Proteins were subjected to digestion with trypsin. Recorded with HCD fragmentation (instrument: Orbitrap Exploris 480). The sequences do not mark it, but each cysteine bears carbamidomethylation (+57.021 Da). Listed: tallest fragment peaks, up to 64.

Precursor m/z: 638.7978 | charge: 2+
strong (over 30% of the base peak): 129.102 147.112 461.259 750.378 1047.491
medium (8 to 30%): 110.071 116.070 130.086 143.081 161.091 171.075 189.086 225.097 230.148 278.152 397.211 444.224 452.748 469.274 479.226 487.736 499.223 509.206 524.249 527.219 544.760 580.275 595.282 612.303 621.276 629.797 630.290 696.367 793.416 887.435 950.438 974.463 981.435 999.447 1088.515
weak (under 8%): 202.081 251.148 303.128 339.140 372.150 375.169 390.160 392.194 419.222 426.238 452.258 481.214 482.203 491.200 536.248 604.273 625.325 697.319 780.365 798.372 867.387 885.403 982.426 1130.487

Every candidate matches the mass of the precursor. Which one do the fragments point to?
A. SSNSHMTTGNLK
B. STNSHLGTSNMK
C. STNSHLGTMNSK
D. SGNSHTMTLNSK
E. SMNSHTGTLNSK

The peptide is STNSHLGTSNMK (B). The number of matched b and y ions is 4 for A, 22 for B, 18 for C, 3 for D and 3 for E.

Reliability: very strong, 99%
Peak labels: 110.071 -> imm H; 129.102 -> y1-H2O; 130.086 -> y1-NH3; 147.112 -> y1; 161.091 -> a2; 171.075 -> b2-H2O; 189.086 -> b2; 202.081 -> int(NS); 225.097 -> int(SH); 251.148 -> int(HL); 278.152 -> y2; 303.128 -> b3; 339.140 -> int(NSH); 372.150 -> b4-H2O; 375.169 -> y3-NH3; 390.160 -> b4; 392.194 -> y3; 444.224 -> y8^2+; 479.226 -> y4; 487.736 -> y9^2+; 499.223 -> a5; 509.206 -> b5-H2O; 527.219 -> b5; 536.248 -> y10-NH3^2+; 544.760 -> y10^2+; 580.275 -> y5; 595.282 -> y11^2+; 629.797 -> precursor-H2O^2+; 630.290 -> precursor-NH3^2+; 697.319 -> b7; 750.378 -> y7; 780.365 -> b8-H2O; 798.372 -> b8; 867.387 -> b9-H2O; 885.403 -> b9; 887.435 -> y8; 974.463 -> y9; 981.435 -> b10-H2O; 982.426 -> b10-NH3; 999.447 -> b10; 1088.515 -> y10; 1130.487 -> b11